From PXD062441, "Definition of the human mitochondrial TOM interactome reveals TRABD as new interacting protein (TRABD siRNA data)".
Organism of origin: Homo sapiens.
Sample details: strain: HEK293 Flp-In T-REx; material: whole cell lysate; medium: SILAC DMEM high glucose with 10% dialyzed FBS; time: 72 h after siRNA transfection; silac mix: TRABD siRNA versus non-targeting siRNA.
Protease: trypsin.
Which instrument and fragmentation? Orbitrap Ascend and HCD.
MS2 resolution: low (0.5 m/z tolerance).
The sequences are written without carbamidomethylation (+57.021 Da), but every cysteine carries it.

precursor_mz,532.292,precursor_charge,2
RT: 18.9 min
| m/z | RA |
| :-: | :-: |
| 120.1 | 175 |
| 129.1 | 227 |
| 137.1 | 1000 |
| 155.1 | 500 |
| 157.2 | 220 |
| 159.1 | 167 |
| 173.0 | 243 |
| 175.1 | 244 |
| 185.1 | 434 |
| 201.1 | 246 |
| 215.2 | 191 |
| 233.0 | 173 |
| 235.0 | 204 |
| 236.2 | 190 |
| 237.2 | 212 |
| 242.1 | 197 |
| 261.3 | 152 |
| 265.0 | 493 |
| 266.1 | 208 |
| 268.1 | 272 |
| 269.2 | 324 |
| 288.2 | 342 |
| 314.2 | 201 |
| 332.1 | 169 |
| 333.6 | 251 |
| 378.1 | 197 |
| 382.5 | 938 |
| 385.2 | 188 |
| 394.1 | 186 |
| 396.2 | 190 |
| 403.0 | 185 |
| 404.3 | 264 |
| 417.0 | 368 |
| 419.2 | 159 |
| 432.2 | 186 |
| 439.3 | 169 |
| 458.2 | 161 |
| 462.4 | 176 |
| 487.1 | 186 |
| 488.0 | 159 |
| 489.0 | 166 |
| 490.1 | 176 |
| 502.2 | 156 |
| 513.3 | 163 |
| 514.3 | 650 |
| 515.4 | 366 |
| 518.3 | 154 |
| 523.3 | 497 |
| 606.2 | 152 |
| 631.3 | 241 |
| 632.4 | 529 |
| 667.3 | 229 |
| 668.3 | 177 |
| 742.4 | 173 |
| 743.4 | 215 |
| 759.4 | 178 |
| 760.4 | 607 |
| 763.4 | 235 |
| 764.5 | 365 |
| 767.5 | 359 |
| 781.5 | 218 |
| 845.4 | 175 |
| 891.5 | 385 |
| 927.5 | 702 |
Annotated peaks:
y1-H2O: 137.1
a3 or b6-H2O++: 382.5
y7: 927.5
y1: 155.1
precursor-H2O++: 523.3
b7-H2O: 891.5
y6: 767.5
a2: 269.2
b6-H2O: 763.4
b6: 781.5
y3: 396.2
Interpretation: K[+8.0142]CLEELQK[+8.0142], secure, 99%
Monoisotopic mass: 1062.5714 Da
Matched intensity: 30%
Bonds covered: 5 of 7
Residues the ladder does not order: L3-E5